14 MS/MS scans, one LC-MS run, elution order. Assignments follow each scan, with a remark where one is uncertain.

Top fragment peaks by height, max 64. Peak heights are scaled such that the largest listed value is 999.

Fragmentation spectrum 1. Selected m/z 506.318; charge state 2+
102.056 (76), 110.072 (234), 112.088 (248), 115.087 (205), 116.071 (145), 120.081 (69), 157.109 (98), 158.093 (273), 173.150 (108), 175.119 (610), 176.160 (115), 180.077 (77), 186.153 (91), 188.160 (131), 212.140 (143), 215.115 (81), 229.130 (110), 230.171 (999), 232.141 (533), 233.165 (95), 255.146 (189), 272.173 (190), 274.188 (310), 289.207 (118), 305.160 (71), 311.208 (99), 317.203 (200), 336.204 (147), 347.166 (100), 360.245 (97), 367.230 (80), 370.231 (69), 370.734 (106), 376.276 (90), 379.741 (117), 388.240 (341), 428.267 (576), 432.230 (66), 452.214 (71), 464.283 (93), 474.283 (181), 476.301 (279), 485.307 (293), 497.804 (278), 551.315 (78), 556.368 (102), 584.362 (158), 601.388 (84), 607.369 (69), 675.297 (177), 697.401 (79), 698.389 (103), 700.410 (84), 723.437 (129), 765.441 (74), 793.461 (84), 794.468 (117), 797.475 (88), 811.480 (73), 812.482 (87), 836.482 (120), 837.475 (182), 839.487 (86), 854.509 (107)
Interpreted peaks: y1 +R (175.119), y2 +P (272.173), b1 +[TMT6plex]-S (317.203), b2 +A (388.240), b4 +PV (584.362), b5++ +R (370.734), y1-H2O (157.109), y1-NH3 (158.093), y2-NH3 (255.146), y5-NH3 (607.369), b2-H2O (370.231), b5-NH3 (723.437), a1 (289.207), a2 (360.245), a4 (556.368), precursor-NH3++ (497.804), immonium R-NH3 (112.088), cleaved tag (230.171)
Ranking:
1. [TMT6plex]-SAPVRPR (moderate, 80%)

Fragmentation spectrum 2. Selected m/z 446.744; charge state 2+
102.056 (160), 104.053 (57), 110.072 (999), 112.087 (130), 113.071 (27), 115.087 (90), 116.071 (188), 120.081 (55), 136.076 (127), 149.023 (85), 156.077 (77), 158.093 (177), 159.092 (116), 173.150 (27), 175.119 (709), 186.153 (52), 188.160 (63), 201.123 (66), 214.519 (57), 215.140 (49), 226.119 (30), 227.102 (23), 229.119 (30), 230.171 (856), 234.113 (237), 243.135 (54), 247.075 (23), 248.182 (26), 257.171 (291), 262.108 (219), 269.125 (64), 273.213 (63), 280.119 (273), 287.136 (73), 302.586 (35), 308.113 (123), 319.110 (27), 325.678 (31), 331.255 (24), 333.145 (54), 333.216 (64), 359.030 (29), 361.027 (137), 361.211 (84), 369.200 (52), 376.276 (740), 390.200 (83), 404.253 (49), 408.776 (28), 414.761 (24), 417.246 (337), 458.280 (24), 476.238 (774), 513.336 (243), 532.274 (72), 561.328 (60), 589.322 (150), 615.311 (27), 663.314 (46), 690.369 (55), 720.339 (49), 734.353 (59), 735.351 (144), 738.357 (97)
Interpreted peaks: none made
Ranking: not identified

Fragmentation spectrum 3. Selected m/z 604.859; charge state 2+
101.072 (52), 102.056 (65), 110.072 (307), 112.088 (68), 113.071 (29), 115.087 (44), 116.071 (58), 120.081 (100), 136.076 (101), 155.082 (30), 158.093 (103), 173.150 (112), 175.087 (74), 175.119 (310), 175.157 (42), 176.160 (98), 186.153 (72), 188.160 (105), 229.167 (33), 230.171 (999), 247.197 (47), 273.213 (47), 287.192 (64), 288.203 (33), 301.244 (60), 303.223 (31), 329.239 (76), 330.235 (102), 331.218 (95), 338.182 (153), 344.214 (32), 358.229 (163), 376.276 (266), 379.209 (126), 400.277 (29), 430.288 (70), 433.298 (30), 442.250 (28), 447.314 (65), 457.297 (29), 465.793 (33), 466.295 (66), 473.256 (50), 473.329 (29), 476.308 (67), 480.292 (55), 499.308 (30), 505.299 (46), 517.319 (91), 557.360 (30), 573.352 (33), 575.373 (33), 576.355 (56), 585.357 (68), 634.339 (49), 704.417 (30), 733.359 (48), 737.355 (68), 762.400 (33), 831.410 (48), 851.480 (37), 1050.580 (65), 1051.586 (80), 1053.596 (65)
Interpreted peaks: none made
Ranking: no confident match

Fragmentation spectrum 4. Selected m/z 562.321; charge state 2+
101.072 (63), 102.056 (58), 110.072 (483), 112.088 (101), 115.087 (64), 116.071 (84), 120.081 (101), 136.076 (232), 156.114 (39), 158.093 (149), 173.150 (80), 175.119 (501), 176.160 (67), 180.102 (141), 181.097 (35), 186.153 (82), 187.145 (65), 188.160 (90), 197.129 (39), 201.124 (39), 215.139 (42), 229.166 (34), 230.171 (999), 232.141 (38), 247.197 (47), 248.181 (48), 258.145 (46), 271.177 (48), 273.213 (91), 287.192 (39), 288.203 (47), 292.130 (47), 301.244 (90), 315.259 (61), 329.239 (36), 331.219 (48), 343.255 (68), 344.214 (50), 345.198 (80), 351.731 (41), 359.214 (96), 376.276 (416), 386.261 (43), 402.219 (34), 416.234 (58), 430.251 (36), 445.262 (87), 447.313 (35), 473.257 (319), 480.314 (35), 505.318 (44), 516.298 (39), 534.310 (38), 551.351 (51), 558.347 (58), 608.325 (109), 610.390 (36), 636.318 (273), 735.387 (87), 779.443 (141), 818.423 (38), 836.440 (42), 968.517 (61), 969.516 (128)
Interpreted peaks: none made
Ranking: unidentified

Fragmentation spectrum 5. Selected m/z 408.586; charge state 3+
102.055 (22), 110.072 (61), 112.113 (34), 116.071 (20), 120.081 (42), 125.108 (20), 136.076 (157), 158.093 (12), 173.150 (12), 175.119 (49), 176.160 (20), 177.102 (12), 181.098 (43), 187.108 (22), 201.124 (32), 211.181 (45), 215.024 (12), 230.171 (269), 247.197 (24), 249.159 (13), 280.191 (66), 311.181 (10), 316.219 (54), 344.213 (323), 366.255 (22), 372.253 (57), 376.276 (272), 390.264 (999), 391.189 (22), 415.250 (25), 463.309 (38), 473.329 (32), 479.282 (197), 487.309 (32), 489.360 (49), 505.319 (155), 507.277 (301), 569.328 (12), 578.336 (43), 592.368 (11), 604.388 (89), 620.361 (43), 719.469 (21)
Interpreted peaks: none made
Ranking: unidentified

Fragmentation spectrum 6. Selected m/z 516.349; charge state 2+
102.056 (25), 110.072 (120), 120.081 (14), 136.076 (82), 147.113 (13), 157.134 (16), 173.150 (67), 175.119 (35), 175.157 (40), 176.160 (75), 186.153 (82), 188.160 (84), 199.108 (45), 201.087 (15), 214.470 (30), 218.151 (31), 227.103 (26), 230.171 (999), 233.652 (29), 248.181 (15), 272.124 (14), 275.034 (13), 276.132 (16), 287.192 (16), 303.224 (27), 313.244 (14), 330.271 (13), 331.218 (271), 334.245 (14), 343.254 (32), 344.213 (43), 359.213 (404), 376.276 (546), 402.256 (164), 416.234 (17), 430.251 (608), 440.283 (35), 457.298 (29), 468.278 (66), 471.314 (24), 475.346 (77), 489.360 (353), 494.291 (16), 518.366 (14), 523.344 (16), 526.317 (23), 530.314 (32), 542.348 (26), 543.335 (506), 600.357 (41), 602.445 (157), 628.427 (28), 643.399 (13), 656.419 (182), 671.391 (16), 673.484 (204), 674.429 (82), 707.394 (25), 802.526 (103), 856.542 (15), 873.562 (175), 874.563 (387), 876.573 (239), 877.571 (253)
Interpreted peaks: none made
Ranking: unidentified

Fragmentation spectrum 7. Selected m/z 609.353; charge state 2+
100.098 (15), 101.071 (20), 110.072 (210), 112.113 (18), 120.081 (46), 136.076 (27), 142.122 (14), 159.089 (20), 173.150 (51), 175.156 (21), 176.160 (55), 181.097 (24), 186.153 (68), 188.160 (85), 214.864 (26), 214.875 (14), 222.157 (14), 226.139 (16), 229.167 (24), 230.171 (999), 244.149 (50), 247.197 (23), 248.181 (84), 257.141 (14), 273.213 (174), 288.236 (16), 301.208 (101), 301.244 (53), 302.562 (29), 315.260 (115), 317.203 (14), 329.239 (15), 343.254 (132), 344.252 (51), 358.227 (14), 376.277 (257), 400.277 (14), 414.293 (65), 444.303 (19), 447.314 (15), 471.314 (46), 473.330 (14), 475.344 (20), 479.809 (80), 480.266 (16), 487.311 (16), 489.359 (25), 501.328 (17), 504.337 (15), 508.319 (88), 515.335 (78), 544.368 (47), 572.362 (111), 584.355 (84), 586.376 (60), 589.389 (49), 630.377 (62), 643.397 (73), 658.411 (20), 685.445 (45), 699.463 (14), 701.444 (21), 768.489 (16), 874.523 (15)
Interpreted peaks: none made
Ranking: not identified

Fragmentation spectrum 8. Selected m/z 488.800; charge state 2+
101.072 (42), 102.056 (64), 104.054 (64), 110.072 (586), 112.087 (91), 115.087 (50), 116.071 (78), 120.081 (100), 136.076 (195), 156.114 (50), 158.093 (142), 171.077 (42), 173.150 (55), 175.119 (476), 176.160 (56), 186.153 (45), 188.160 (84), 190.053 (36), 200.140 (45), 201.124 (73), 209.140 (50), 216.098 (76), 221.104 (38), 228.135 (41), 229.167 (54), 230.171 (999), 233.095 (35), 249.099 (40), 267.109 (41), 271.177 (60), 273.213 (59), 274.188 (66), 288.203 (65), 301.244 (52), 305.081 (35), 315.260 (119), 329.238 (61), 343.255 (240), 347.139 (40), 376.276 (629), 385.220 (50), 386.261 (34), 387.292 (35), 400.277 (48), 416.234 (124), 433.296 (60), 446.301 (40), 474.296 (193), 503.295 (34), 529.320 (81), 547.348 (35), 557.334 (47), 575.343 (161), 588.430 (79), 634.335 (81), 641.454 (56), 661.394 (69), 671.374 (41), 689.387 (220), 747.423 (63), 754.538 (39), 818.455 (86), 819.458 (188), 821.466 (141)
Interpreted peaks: none made
Ranking: no reliable match

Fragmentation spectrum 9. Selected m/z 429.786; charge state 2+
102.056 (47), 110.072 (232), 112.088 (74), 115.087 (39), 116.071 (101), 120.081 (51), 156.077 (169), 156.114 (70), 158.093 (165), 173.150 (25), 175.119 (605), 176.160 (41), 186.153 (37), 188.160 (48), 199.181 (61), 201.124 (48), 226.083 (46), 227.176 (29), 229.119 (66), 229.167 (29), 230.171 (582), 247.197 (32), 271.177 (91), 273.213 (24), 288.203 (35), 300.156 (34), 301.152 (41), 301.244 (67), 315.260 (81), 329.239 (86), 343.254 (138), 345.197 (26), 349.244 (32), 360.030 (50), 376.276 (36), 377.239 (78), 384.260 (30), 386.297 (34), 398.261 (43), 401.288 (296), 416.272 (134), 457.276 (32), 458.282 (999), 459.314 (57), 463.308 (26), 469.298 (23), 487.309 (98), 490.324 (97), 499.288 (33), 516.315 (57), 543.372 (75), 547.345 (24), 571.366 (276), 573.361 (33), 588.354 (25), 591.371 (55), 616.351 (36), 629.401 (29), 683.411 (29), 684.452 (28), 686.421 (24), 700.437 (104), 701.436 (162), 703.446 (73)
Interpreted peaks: none made
Ranking: no peptide assigned

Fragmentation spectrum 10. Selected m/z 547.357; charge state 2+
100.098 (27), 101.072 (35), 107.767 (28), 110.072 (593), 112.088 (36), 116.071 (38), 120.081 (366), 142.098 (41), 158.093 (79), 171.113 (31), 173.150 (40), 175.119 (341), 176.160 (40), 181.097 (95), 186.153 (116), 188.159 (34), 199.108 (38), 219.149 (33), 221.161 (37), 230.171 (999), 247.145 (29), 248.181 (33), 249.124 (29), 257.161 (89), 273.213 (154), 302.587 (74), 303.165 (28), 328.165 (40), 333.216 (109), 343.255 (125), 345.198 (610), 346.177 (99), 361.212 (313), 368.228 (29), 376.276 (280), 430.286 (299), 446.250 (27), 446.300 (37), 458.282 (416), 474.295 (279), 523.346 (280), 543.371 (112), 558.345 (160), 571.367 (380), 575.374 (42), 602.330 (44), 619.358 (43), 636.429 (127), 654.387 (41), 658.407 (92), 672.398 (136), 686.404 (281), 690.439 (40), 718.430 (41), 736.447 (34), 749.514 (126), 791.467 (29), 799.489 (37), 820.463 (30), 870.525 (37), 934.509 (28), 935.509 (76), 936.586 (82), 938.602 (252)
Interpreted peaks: none made
Ranking: no confident match

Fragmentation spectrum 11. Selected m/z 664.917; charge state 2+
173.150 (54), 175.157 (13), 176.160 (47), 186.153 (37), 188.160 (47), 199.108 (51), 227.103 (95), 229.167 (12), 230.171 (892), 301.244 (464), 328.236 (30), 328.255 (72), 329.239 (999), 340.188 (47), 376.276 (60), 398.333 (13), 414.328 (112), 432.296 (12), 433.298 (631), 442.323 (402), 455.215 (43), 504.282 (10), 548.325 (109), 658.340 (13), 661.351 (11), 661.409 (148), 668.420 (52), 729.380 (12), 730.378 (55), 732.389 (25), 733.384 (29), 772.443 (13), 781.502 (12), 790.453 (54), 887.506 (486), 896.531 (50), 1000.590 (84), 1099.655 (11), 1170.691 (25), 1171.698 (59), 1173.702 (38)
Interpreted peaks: none made
Ranking: no confident match

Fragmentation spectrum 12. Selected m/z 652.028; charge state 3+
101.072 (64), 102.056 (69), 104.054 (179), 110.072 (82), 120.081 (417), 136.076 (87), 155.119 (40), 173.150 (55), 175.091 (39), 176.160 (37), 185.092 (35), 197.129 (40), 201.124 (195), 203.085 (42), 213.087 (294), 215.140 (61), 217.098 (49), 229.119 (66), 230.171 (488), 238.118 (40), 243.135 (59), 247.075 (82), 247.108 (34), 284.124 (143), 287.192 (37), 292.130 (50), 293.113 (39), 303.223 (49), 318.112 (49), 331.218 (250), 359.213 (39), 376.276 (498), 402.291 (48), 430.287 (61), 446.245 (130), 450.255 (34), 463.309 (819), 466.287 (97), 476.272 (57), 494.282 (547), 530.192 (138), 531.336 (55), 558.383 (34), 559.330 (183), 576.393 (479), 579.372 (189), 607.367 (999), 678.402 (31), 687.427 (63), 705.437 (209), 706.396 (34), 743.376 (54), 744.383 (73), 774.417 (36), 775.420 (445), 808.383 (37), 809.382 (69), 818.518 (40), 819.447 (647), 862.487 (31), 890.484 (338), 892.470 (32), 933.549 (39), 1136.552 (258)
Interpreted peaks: none made
Ranking: unidentified

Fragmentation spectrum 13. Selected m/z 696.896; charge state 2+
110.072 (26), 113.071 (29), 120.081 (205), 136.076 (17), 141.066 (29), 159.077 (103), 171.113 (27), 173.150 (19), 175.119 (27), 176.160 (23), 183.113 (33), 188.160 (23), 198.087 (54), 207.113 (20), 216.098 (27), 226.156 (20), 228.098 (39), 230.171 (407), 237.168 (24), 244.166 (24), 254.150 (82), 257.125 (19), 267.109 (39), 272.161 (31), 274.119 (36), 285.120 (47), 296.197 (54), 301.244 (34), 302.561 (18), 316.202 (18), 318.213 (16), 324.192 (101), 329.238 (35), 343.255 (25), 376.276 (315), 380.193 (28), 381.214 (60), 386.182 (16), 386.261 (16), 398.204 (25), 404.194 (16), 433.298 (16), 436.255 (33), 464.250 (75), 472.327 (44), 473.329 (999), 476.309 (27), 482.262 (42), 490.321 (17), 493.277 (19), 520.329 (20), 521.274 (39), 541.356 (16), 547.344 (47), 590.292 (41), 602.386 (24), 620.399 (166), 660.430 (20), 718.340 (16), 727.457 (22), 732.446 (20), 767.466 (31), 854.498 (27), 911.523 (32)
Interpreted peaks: none made
Ranking: unassigned

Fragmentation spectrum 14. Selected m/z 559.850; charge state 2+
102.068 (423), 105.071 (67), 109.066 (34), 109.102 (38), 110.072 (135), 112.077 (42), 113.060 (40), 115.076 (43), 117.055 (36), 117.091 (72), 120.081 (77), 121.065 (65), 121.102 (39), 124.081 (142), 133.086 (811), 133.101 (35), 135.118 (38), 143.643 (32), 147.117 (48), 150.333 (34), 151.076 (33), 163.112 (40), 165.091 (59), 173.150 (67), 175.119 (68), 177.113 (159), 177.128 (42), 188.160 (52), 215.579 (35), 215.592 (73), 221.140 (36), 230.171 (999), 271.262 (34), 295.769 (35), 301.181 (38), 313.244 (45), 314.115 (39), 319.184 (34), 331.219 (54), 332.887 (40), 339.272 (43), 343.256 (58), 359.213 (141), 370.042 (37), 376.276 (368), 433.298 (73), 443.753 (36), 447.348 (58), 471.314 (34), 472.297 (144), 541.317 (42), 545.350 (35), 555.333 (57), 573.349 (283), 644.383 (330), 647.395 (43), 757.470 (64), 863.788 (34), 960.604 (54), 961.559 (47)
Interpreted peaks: none made
Ranking: unidentified

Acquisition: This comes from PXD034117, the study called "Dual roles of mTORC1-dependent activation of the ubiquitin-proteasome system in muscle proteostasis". The sample material stems from Mus musculus. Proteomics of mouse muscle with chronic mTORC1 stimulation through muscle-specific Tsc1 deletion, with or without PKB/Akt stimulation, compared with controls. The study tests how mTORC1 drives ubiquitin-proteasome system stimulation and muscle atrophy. Conditions of this sample: material: skeletal muscle. Digestion: trypsin. Spectrometer: Q Exactive HF.